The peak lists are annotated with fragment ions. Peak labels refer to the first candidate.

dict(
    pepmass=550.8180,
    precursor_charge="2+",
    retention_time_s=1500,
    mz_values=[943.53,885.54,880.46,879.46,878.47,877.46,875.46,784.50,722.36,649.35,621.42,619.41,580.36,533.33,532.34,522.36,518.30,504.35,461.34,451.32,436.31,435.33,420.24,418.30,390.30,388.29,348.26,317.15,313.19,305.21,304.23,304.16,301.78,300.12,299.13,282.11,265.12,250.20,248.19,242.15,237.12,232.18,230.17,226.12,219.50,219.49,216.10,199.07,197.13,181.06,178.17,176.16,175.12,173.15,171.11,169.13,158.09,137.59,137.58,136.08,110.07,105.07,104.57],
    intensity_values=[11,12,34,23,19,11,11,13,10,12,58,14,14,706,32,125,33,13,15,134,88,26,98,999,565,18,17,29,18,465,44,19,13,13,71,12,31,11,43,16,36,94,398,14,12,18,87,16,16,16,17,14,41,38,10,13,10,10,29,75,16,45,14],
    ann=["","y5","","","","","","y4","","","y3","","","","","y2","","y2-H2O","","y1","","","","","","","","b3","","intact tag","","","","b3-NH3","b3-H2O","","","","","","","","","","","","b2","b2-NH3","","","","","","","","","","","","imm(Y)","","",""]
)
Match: SQTYVAK(+304.21) (confidence 0.75); else other (confidence 0.25)
Observed mass: 1099.621 Da

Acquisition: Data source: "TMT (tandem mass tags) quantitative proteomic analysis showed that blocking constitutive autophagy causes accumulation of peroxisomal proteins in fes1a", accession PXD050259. Organism: Arabidopsis thaliana. Sample conditions: material: seedlings; medium: MS solid medium. Digestion was done with trypsin. The mass spectrometer used was Q Exactive HF, with HCD as the fragmentation method.